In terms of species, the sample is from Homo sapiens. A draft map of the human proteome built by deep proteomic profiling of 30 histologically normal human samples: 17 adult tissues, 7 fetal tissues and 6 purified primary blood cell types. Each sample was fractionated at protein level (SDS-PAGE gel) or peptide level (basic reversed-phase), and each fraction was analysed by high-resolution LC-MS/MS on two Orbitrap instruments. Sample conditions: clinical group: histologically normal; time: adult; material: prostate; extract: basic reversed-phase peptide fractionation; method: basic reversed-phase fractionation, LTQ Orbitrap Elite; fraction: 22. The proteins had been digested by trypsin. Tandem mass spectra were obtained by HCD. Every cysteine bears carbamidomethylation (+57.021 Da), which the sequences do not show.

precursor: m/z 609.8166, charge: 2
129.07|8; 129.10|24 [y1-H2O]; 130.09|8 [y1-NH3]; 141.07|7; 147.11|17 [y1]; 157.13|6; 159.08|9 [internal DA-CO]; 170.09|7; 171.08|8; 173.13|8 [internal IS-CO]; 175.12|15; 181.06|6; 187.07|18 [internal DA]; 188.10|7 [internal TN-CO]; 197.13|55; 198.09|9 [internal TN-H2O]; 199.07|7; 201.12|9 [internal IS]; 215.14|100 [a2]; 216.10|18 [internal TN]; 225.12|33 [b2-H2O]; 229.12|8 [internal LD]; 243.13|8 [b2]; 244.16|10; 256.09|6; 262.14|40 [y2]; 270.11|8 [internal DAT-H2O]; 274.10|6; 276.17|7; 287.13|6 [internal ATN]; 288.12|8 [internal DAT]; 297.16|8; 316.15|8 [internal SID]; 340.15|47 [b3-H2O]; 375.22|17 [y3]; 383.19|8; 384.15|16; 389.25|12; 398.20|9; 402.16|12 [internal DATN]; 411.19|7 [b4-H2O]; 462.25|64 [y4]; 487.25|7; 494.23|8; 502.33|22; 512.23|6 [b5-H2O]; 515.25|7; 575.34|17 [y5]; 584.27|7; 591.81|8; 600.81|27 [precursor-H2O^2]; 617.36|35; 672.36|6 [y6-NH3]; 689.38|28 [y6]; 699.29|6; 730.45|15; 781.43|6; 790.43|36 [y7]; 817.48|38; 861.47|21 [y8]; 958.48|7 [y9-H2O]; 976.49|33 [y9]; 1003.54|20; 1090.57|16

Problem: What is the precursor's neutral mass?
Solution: 1217.619 Da, obtained as 2 × (m/z − 1.00728).

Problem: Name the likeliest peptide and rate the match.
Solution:
  ELDATNISIDK, high, 99%

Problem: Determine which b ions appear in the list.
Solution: b2.